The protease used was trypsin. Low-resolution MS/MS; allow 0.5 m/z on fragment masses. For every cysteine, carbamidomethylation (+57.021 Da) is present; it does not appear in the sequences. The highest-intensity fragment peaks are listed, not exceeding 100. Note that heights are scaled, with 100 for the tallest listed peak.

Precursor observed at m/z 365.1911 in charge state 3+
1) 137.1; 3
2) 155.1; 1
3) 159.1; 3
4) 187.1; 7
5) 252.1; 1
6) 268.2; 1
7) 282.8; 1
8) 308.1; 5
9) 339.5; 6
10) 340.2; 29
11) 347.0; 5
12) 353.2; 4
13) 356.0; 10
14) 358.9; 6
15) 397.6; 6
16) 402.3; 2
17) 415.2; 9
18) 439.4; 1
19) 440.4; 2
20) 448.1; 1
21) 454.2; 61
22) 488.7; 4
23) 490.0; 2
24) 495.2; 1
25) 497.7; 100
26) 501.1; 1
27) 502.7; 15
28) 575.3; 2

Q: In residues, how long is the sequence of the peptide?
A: 9 residues long.

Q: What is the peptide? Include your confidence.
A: VSIDDR(+10)NEK(+8)
Conf.: very strong

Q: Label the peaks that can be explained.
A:
* 137.1 = y1-H2O
* 159.1 = a2
* 187.1 = b2
* 397.6 = y6++
* 415.2 = b4
* 454.2 = y7++
* 488.7 = y8-H2O++
* 497.7 = y8++

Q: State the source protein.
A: Threonine--tRNA ligase (thrS, A6QHL6), residues 576 to 584.